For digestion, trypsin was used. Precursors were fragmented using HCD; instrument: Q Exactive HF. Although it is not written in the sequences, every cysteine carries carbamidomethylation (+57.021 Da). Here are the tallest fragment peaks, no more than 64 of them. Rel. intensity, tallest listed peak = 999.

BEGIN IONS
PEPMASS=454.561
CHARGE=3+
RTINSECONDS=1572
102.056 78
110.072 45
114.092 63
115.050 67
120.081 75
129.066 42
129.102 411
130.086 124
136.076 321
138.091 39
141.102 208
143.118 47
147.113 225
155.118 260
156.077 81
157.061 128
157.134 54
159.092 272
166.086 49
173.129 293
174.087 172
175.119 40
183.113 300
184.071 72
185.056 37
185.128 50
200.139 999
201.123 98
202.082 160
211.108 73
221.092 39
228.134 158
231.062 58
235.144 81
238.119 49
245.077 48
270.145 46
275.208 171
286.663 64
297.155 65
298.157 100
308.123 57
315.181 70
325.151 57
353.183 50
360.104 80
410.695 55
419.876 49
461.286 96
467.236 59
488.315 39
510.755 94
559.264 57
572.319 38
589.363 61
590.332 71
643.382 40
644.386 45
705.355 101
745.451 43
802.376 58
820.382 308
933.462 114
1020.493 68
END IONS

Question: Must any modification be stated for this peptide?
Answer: No, none.

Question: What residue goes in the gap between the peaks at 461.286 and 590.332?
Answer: The residue matching the gap of 129.046 is glutamate (E), residue mass 129.043.

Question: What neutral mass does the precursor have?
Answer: The calculation (m/z − 1.00728) × 3 returns 1360.661 Da.

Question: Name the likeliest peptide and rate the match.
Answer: NINSLDDEWKK - almost certain, 99%

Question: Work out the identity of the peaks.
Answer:
147.113 y1
275.208 y2
461.286 y3
590.332 y4
705.355 y5
353.183 y5^2
820.382 y6
410.695 y6^2
933.462 y7
467.236 y7^2
1020.493 y8
510.755 y8^2
228.134 b2
129.102 y1-H2O
130.086 y1-NH3
572.319 y4-H2O
286.663 y4-H2O^2
802.376 y6-H2O
559.264 y9-NH3^2
211.108 b2-NH3
325.151 b3-NH3
200.139 a2
173.129 SL-CO internal
174.087 NS-CO internal
183.113 SL-H2O internal
184.071 NS-H2O internal
201.123 SL internal
202.082 NS internal
231.062 DD internal
245.077 DE internal
315.181 WK internal
360.104 DDE internal
102.056 Imm-E
159.092 Imm-W

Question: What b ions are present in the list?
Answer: b2.

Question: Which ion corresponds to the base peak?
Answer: The annotation at m/z 200.139 is a2, which stands for the first 2 residues (NI), charge 1+, minus CO.